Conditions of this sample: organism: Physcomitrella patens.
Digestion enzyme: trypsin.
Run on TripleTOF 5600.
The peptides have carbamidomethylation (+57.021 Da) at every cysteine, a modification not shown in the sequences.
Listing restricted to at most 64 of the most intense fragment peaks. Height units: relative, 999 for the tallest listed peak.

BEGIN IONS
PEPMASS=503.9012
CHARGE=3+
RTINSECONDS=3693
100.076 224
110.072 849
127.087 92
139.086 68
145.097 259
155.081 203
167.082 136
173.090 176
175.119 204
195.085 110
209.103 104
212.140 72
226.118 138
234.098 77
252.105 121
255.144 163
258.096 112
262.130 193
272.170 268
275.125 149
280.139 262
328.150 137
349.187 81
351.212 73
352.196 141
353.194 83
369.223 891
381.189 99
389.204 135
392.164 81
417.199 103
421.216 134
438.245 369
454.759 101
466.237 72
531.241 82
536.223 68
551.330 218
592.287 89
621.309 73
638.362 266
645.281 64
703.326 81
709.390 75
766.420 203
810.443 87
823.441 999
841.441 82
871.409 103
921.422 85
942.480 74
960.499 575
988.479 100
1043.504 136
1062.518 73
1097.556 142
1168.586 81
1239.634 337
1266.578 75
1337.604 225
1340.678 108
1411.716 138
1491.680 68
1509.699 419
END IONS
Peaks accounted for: y1 at 175.119, y2 at 272.170, y3 at 369.223, y4 at 536.223, y9 at 921.422, y12 at 1266.578, y13 at 1337.604, b2 at 173.090, b8 at 703.326, y2-17 at 255.144, y3-18 at 351.212, y3-17 at 352.196, y4-98 at 438.245, y5-98 at 551.330, y6-98 at 638.362, y7-98 at 709.390, y8-98 at 766.420, y9-98 at 823.441, y10-98 at 960.499, y11-98 at 1097.556, y12-98 at 1168.586, y13-98 at 1239.634, y14-98 at 1340.678, b2-18 at 155.081, b3-18 at 226.118, b12-98 at 1043.504, a2 at 145.097, prec at 1509.699, HG internal at 195.085, AH internal at 209.103, HH internal at 275.125, AAH internal at 280.139, TAAH internal at 381.189, AAHH internal at 417.199, imm(H) at 110.072
Leading candidate: ATAAHHGGASLS[Phospho]PPR, probability 0.99
Modifications: phosphorylation on S12 | Chemical formula: C60H97N22O22P | Mass error: -4.5 ppm | Share of listed intensity explained: 75% | Bonds covered: 8 of 14 | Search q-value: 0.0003